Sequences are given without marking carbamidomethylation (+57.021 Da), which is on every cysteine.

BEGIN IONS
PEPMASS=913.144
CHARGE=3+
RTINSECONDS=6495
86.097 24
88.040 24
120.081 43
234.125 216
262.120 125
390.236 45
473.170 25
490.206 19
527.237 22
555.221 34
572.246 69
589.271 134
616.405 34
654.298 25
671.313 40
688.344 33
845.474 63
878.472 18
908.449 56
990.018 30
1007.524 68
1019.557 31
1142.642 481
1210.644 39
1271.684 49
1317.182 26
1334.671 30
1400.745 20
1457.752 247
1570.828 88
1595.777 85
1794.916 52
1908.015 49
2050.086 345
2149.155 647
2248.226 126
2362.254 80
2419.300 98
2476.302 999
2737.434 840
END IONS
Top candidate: NFGGNVVAAISHLGEEPSINDLIGSVK
Estimated probability: 99%
Modified residues: none
Matched intensity: 93%
Taxon: Pseudomonas fluorescens
Measured neutral mass: 2736.410 Da
Residues the ladder does not order: N1-F2, S11-H12, P17-I19, N20-D21, G24-K27
What each peak is: 390.236 is y4, 616.405 is y6, 845.474 is y8, 1142.642 is y11, 1271.684 is y12, 1400.745 is y13, 1457.752 is y14, 1570.828 is y15, 1794.916 is y17, 1908.015 is y18, 990.018 is y19^2, 2050.086 is y20, 2149.155 is y21, 2248.226 is y22, 2362.254 is y23, 2419.300 is y24, 2476.302 is y25, 262.120 is b2, 490.206 is b5, 589.271 is b6, 688.344 is b7, 1595.777 is b16, 572.246 is b6-17, 671.313 is b7-17, 234.125 is a2, 2737.434 is precursor, 86.097 is Imm-L/I, 88.040 is Imm-D, 120.081 is Imm-F

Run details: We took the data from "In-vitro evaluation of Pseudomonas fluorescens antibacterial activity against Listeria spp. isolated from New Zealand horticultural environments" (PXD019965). Sample species: Pseudomonas fluorescens. Conditions of this sample: material: cells; medium: BHI broth; time: 24 h growth; extract: whole-cell lysate, tryptic digest. Protein cleavage by trypsin. Analysis was carried out on TripleTOF 6600.